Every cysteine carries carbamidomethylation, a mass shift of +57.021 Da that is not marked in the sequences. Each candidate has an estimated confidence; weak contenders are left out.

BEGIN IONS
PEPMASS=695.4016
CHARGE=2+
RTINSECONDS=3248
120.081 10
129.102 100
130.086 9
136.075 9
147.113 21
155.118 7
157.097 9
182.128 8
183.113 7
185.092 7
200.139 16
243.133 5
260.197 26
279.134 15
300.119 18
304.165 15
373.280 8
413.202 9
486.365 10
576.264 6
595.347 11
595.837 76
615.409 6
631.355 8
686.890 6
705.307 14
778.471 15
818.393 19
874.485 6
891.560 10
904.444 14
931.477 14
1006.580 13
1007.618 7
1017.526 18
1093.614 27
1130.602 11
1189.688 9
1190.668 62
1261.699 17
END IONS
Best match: KAPSDLYQ(deam)IILK
ID confidence: 99%
Formula: C65H108N14O19
Calculated monoisotopic mass: 1388.7915 Da
Error: -2.1 ppm
Explained intensity: 84%
Species: Homo sapiens
Precursor neutral mass: 1388.789 Da
Annotation:
129.102: y1-H2O
130.086: y1-NH3
136.075: immonium Y
147.113: y1
157.097: int(PS-CO)
182.128: b2-H2O
183.113: b2-NH3
185.092: int(PS)
200.139: b2
243.133: int(Q(deam)I)
260.197: y2
300.119: int(PSD)
373.280: y3
413.202: int(PSDL)
486.365: y4
576.264: int(PSDLY)
595.837: y10(2+)
615.409: y5
631.355: y11(2+)
686.890: precursor-NH3(2+)
705.307: int(PSDLYQ(deam))
778.471: y6
891.560: y7
904.444: b8
1006.580: y8
1017.526: b9
1093.614: y9
1130.602: b10
1190.668: y10
1261.699: y11

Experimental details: Species: Homo sapiens. Proteins were proteolysed with trypsin. Ions fragmented via HCD.